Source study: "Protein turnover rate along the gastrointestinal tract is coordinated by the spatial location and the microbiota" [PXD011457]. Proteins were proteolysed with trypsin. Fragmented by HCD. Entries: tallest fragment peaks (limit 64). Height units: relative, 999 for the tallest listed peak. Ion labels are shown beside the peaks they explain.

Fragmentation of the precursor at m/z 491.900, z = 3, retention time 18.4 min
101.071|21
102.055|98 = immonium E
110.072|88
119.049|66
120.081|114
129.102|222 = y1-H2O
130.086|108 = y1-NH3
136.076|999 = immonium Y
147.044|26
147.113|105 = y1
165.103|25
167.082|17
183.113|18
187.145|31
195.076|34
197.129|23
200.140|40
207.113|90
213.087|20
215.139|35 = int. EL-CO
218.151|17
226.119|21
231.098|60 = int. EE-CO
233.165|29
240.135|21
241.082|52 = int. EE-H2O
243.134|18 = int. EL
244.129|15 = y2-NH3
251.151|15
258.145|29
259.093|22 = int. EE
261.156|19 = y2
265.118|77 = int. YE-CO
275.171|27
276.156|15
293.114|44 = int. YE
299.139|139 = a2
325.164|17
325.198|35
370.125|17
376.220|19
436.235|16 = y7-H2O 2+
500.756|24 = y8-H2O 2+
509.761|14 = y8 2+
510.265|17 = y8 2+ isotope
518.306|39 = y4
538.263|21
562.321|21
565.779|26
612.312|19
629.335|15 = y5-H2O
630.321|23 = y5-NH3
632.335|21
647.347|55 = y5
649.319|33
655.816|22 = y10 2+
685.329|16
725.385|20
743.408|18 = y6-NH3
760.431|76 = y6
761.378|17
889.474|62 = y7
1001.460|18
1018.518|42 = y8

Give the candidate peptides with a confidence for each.
  YYEEELERTNK, 0.99
Probable second peptide in the scan: NLVRGHAYSVTGAK (3+, m/z 491.60): 218.151 [y2] | 275.171 [y3] | 376.220 [y4] | 562.321 [y6] | 725.385 [y7]